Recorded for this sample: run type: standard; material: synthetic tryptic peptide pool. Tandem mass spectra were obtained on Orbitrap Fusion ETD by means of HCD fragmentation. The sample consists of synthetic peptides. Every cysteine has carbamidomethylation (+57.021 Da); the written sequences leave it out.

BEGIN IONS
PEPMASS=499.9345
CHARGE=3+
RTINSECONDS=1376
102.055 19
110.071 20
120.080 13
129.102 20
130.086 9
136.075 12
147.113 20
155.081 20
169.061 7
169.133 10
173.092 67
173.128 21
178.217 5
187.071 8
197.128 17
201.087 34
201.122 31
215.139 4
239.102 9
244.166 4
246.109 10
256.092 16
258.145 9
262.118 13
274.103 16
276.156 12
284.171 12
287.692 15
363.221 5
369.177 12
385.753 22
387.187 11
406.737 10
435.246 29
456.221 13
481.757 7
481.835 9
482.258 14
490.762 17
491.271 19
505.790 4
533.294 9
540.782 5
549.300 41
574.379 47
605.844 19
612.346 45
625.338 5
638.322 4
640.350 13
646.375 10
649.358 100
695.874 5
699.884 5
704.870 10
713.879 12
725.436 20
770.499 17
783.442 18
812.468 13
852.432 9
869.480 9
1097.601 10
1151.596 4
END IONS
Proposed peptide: AESLSNLHLKEEK (confidence 99%)
Modified residues: none; Explained intensity: 50%; Bonds covered: 10 of 12; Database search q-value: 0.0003; Measured neutral mass: 1496.782 Da; Order taken from the database: N6-L7, K10-E11
Annotated peaks:
- 147.11: y(1)
- 276.16: y(2)
- 533.29: y(4)
- 646.38: y(5)
- 783.44: y(6)
- 505.79: y(8)++
- 1097.60: y(9)
- 549.30: y(9)++
- 605.84: y(10)++
- 649.36: y(11)++
- 713.88: y(12)++
- 201.09: b(2)
- 852.43: b(8)
- 129.10: y(1)-H2O
- 130.09: y(1)-NH3
- 258.15: y(2)-H2O
- 387.19: y(3)-H2O
- 540.78: y(9)-NH3++
- 640.35: y(11)-H2O++
- 704.87: y(12)-H2O++
- 173.09: a(2)
- 173.13: int. SL-CO
- 201.12: int. SL
- 102.06: imm E
- 110.07: imm H